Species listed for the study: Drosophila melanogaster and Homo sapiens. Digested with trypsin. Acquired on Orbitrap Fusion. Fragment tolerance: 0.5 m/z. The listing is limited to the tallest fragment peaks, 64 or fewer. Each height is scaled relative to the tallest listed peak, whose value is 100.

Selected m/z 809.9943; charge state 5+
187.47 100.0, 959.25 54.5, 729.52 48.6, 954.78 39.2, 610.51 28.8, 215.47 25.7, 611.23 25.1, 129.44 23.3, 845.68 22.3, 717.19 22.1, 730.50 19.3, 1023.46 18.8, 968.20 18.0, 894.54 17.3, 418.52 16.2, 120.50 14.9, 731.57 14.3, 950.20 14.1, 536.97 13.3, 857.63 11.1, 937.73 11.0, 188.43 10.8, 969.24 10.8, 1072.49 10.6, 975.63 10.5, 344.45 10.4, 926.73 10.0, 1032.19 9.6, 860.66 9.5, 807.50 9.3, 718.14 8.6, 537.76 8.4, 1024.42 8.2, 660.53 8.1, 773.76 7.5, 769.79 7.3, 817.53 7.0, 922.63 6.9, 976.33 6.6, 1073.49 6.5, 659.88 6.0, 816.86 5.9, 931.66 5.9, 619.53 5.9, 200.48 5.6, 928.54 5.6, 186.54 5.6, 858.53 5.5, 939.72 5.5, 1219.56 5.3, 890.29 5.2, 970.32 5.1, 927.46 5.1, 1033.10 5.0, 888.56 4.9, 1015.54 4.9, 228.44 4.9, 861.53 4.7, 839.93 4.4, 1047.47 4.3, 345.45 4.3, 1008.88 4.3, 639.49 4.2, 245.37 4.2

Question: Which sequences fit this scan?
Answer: TIEFEKC[Carbamidomethyl]DVDEFNLDKQGGTSSLNVFGSAKPVDTAAR - 99%

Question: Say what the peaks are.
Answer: {"187.47": "a2+", "215.47": "b2+", "344.45": "b3+", "418.52": "y4+", "536.97": "y11++", "610.51": "y12++ or b10-H2O++", "619.53": "b10++", "717.19": "y14++", "729.52": "y7+", "773.76": "y15++", "807.50": "y24+++", "857.63": "y8+", "858.53": "y8+ 13C", "860.66": "y17++", "894.54": "y26+++", "939.72": "y19++", "959.25": "y20-H2O++", "968.20": "y20++", "975.63": "y28+++", "1008.88": "y29+++", "1015.54": "y10+", "1032.19": "y21++", "1072.49": "y11+", "1073.49": "y11+ 13C"}

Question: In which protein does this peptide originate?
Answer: Eukaryotic initiation factor 4B (eIF4B, Q7PLL3, Drosophila melanogaster), residues 290 to 326.

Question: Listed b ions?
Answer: b2, b3 and b10.